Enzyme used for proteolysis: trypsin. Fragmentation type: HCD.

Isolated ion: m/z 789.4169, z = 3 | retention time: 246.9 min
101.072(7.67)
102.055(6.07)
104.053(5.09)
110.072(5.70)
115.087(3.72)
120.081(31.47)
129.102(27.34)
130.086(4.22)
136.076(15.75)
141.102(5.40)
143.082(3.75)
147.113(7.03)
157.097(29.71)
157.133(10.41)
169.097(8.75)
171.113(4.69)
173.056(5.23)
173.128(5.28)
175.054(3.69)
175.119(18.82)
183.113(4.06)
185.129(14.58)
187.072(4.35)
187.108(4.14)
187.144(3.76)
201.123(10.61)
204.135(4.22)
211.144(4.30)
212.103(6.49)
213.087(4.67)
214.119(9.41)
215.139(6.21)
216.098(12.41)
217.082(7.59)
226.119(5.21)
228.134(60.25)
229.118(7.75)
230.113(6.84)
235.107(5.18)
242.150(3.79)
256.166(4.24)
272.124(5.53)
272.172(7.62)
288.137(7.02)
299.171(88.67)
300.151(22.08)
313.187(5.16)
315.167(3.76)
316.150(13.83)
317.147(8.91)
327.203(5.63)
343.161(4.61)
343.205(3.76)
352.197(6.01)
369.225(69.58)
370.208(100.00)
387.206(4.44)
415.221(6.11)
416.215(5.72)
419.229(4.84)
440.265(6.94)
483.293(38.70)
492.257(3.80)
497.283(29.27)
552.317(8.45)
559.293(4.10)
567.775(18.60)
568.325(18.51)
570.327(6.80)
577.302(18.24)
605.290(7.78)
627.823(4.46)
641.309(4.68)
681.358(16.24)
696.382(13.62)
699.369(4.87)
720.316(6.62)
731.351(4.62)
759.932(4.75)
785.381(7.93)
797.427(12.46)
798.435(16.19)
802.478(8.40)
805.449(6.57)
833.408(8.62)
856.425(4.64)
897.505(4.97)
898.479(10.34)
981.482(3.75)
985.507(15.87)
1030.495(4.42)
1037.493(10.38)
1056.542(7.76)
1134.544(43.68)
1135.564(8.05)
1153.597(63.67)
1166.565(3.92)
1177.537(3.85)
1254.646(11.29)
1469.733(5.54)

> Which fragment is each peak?
* 175.119 = y1+
* 272.172 = y2+
* 369.225 = y3+
* 440.265 = y4+
* 497.283 = y5+
* 568.325 = y6+
* 696.382 = y7+
* 797.427 = y8+
* 898.479 = y9+
* 985.507 = y10+
* 1056.542 = y11+
* 1153.597 = y12+
* 577.302 = y12++
* 1254.646 = y13+
* 627.823 = y13++
* 1469.733 = y15+
* 157.097 = b1+
* 228.134 = b2+
* 299.171 = b3+
* 370.208 = b4+
* 483.293 = b5+
* 570.327 = b6+
* 699.369 = b7+
* 798.435 = b8+
* 897.505 = b9+
* 352.197 = b4-H2O+
* 552.317 = b6-H2O+
* 681.358 = b7-H2O+
* 129.102 = a1+
* 115.087 = int. AA-CO
* 141.102 = int. PA-CO
* 143.082 = int. AA
* 157.133 = int. AI-CO
* 169.097 = int. PA
* 173.128 = int. IS-CO
* 183.113 = int. IS-H2O
* 185.129 = int. AI
* 187.108 = int. VS
* 201.123 = int. IS
* 212.103 = int. QT-H2O
* 214.119 = int. AAA
* 216.098 = int. SQ
* 217.082 = int. SE
* 226.119 = int. GAP
* 229.118 = int. EV
* 230.113 = int. QT
* 256.166 = int. AAI
* 315.167 = int. VSQ
* 316.150 = int. SEV
* 317.147 = int. SQT
* 327.203 = int. AAAI
* 415.221 = int. SEVV
* 416.215 = int. VSQT
* 101.072 = immonium Q
* 102.055 = immonium E

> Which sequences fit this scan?
[+43.0058]-LAAAISEVVSQTPASTTQAGAPPR
Confidence: near certain

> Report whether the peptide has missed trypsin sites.
No, none.

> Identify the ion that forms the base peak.
Assignment for m/z 370.208: b4+, i.e. the first 4 residues (LAAA), charge 1+.